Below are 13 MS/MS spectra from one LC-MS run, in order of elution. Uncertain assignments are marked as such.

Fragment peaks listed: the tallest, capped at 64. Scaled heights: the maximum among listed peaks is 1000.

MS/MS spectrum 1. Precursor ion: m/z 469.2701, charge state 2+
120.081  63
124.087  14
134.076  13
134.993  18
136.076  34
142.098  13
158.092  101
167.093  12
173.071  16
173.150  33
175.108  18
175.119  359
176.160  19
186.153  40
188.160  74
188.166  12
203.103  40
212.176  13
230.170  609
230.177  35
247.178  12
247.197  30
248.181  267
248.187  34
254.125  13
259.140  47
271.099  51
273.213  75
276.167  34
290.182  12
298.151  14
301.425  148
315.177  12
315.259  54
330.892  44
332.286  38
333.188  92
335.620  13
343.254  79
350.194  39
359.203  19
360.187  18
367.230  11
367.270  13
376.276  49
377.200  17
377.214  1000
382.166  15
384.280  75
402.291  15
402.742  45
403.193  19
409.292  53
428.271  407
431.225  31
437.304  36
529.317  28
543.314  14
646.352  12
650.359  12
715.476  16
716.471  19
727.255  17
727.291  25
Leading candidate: none found

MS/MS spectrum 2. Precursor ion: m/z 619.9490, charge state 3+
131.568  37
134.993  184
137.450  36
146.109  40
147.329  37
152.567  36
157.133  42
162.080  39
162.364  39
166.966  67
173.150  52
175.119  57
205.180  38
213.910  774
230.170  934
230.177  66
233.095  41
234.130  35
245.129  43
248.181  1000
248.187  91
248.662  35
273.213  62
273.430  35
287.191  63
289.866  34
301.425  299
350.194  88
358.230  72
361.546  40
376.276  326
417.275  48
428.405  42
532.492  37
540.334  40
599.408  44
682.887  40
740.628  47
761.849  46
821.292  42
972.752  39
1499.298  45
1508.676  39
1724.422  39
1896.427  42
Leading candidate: no peptide assigned

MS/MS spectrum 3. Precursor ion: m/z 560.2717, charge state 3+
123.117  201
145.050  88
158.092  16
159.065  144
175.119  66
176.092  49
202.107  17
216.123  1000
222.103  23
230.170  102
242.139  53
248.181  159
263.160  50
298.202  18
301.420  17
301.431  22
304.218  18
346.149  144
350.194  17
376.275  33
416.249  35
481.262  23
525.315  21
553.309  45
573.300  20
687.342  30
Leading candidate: unassigned

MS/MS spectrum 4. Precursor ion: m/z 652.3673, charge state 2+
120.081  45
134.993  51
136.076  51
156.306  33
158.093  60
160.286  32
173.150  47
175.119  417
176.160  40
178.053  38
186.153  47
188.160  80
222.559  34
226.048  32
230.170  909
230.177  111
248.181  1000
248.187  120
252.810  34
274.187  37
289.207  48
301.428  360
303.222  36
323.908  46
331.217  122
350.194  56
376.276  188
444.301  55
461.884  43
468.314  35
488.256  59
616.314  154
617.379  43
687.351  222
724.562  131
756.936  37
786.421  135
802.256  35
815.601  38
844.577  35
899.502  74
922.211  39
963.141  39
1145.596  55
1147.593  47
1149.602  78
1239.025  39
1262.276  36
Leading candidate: (tmt)-EEQAVLMVR
Confidence: 95%
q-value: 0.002
From protein: GAS2-like protein 1 (Gas2l1, Q8JZP9)
Species: Mus musculus
Annotated peaks: 230.170: intact tag, 175.119: y1, 687.351: b4, 616.314: b3, 786.421: b5, 331.217: a1, 899.502: b6, 158.093: y1-NH3, 488.256: b2, 617.379: y5, 274.187: y2

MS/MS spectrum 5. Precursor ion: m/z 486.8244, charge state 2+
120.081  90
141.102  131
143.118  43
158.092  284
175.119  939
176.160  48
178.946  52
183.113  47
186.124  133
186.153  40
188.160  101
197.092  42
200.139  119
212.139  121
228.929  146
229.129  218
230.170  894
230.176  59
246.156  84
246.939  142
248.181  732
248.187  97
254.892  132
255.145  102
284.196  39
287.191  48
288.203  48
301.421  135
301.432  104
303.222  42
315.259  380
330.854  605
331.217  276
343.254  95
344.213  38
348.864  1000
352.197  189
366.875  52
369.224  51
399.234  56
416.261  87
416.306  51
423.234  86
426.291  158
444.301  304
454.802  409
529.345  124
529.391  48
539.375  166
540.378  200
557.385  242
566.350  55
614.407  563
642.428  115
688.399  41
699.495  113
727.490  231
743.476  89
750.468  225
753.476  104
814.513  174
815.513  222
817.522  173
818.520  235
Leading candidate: (tmt)-TLLGLAR
Confidence: 55%
Close rivals: (tmt)-TLIGLAR (15%); (tmt)-TILGIAR (15%)
The sequence fits with Ile and with Leu.
Annotated peaks (first sequence): 175.119: y1, 230.170: intact tag, 614.407: b4, 444.301: b2, 158.092: y1-NH3, 331.217: b1, 557.385: b3, 727.490: b5, 229.129: y2-NH3, 539.375: b3-H2O, 426.291: b2-H2O, 529.345: y5, 642.428: y6, 699.495: a5, 416.261: y4, 246.156: y2, 399.234: y4-NH3, 416.306: a2, 529.391: a3, 303.222: a1, 284.196: int(LLG)

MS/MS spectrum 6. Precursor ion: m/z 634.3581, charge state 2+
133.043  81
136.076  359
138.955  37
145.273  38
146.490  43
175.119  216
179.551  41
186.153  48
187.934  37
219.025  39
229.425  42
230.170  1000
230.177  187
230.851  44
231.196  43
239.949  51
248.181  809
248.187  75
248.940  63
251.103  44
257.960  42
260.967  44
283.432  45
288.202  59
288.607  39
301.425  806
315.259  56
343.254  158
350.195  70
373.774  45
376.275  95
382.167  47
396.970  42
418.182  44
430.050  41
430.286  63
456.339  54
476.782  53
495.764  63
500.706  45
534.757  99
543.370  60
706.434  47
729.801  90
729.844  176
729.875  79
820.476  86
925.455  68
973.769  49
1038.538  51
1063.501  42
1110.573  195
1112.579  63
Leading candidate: (tmt)-ILSYNC(cam)LR
Confidence: 95%
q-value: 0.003
From protein: CD55 molecule, decay accelerating factor for complement (Cd55, F7BP06)
Species: Mus musculus
Annotated peaks: 230.170: intact tag, 136.076: Imm-Y, 175.119: y1, 343.254: b1, 820.476: b5, 133.043: Imm-C(cam), 925.455: y7, 543.370: b3, 288.202: y2, 315.259: a1, 456.339: b2, 706.434: b4

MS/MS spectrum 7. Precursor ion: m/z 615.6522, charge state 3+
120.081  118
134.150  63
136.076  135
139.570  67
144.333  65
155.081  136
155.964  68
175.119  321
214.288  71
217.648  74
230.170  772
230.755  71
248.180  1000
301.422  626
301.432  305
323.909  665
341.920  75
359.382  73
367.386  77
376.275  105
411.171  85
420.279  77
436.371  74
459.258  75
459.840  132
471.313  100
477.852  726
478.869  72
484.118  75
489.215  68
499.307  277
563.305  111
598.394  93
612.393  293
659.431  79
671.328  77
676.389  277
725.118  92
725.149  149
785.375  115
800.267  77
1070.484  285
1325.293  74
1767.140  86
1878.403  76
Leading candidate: (tmt)-M(ox)SVIVPGMNMVHER
Confidence: 85%
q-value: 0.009
From protein: Tubby protein (Tub, P50586)
Species: Mus musculus
Annotated peaks: 230.170: intact tag, 175.119: y1, 612.393: b4-CH4SO, 1070.484: y9, 676.389: b4, 499.307: b3-CH4SO, 785.375: y6, 563.305: b3, 671.328: y5

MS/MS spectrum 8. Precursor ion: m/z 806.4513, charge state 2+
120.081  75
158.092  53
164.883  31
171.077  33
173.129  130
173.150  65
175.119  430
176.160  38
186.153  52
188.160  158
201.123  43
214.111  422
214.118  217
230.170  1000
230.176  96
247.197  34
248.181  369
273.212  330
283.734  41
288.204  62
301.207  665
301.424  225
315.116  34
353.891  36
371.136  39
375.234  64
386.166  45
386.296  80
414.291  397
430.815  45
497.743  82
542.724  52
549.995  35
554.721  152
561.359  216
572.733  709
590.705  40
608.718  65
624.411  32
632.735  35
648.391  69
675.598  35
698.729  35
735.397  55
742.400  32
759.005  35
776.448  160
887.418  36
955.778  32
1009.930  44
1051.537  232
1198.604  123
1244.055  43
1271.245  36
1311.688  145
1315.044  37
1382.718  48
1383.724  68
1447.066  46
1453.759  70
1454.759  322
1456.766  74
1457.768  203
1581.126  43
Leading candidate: (tmt)-ALFSQTSSSVSLR
Confidence: 99%
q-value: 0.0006
Annotated peaks: 230.170: intact tag, 301.207: b1, 175.119: y1, 414.291: b2, 273.212: a1, 1051.537: y10, 561.359: b3, 776.448: b5, 1311.688: y12, 1198.604: y11, 386.296: a2, 120.081: Imm-F, 648.391: b4, 375.234: y3, 288.204: y2, 735.397: y7, 158.092: y1-NH3

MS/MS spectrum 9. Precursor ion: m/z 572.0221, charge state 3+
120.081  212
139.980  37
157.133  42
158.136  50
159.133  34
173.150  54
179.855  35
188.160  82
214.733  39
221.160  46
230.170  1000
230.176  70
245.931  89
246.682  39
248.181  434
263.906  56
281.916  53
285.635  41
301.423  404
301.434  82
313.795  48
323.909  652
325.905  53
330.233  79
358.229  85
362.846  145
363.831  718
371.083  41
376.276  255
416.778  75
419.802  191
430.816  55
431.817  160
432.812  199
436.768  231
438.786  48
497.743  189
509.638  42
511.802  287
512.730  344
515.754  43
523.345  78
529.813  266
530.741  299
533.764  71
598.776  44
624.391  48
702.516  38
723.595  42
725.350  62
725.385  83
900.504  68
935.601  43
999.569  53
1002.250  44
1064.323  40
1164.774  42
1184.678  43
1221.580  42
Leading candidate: (tmt)-QK(tmt)VEFTFK(tmt)
Confidence: 90%
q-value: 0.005
From protein: Coiled-coil domain-containing protein 81 (Ccdc81, Q9D5W4)
Species: Mus musculus
Annotated peaks: 230.170: intact tag, 376.276: y1, 120.081: Imm-F, 358.229: b1, 330.233: a1, 523.345: y2, 900.504: y5, 999.569: y6, 624.391: y3

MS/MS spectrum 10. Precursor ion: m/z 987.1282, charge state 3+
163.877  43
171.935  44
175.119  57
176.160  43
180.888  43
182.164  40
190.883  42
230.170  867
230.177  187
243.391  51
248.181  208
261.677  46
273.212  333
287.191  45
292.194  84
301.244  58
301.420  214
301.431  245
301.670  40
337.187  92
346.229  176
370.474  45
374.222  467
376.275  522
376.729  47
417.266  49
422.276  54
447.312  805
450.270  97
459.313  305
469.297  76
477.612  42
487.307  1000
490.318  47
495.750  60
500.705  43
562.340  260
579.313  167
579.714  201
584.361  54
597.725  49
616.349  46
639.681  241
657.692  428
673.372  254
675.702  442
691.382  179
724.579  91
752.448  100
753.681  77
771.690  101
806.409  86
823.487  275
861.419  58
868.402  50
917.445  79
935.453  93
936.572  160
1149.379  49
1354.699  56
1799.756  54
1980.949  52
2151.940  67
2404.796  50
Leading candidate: unassigned

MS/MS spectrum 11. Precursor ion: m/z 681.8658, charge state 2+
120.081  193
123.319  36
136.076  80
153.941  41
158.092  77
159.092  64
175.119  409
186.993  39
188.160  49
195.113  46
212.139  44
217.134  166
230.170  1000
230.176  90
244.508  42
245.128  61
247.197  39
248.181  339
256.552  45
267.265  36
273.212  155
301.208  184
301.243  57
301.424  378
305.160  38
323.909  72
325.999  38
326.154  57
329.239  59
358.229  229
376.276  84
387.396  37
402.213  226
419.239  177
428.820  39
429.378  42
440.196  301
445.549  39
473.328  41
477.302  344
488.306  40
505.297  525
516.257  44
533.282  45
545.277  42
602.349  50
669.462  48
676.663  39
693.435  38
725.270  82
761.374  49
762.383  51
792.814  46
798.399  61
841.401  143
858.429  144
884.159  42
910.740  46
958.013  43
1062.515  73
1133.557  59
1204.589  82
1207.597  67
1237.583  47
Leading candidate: (tmt)-AGFPPMNPFR
Confidence: 95%
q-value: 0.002
From protein: G-protein coupled receptor-associated sorting protein 1 (Gprasp1, Q5U4C1)
Species: Mus musculus
Annotated peaks: 230.170: intact tag, 505.297: b3, 175.119: y1, 477.302: a3, 440.196: int(PPMN), 358.229: b2, 402.213: y3-NH3, 120.081: Imm-F, 301.208: b1, 419.239: y3, 217.134: int(FP-CO), 273.212: a1, 858.429: y7, 841.401: y7-NH3, 158.092: y1-NH3, 1062.515: y9, 245.128: int(FP), 326.154: int(PPM), 602.349: b4, 761.374: y6, 195.113: int(PP), 533.282: y4, 516.257: y4-NH3, 305.160: y2-NH3

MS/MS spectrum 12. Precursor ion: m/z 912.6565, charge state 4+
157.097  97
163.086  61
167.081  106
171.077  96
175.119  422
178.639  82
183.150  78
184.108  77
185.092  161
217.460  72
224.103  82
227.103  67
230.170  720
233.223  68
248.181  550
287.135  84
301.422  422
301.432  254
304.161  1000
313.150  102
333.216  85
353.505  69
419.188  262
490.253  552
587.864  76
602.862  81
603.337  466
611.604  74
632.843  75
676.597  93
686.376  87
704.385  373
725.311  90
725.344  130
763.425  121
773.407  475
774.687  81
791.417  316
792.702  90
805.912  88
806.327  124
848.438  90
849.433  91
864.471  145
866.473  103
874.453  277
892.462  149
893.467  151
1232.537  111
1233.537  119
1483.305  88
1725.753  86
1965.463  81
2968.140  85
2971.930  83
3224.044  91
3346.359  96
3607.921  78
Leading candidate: not identified

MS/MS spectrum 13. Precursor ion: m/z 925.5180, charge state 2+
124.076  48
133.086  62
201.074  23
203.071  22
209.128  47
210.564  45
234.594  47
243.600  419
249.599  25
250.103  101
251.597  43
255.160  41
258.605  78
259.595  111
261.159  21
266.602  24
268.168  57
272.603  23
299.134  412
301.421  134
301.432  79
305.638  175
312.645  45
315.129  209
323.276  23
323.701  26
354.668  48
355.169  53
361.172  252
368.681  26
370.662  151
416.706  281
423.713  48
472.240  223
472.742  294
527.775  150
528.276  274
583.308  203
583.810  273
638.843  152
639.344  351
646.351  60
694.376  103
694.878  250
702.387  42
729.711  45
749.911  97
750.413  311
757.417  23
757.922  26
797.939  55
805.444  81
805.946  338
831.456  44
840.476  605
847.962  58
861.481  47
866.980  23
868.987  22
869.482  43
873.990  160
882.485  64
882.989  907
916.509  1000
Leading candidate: no confident match

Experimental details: Source species: Mus musculus. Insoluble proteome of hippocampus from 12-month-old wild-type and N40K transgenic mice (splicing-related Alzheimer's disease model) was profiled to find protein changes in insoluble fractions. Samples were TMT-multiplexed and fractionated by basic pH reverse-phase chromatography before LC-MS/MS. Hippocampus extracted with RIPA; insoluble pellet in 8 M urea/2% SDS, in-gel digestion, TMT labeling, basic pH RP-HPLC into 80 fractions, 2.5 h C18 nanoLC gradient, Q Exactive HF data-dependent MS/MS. Sample details: run type: fraction series; material: hippocampus; time: 12 months of age; extract: RIPA-insoluble fraction (8 M urea, 2% SDS); tmt mix: wild type and N40K transgenic; fraction: 28. Enzyme: trypsin. Mass spectrometer: Q Exactive HF. Fragmentation method: HCD.